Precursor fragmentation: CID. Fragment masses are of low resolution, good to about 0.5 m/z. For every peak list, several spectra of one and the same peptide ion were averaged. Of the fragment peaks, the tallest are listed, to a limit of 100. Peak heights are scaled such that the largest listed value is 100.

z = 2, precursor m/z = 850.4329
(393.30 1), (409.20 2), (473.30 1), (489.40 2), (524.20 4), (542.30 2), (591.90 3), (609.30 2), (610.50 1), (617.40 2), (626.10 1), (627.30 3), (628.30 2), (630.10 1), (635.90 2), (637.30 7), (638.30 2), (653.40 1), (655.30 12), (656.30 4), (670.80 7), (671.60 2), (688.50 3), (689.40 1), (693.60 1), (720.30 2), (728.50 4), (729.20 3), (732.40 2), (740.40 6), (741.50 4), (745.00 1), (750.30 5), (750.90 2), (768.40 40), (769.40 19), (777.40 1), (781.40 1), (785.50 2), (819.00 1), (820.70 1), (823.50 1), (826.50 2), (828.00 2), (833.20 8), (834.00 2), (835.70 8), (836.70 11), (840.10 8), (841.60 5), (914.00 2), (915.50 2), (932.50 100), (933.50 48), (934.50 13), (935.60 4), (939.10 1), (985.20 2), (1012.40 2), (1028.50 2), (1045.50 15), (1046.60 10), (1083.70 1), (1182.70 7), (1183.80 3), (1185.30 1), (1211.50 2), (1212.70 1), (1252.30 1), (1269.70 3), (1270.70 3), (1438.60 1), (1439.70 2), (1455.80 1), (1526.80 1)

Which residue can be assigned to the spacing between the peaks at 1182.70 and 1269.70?
It works out to 87.00, which fits serine (S) (residue mass 87.03).

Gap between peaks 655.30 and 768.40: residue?
A gap of 113.10 fits leucine or isoleucine (L/I), residue mass 113.08.

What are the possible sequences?
MIDASHLPFAQNISR
Confidence in the match: 99%
Could also be: none close

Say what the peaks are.
489.40: y4
617.40: y5
688.50: y6
932.50: y8
1045.50: y9
1182.70: y10
591.90: y10++
1269.70: y11
670.80: y12++
728.50: y13++
655.30: b6
768.40: b7
542.30: b10++
915.50: y8-NH3
637.30: b6-H2O
750.30: b7-H2O
627.30: a6
740.40: a7
841.60: prec-H2O++
638.30: b6-H2O 13C
656.30: b6 13C
689.40: y6 13C
769.40: b7 13C
933.50: y8 13C
1046.60: y9 13C
1183.80: y10 13C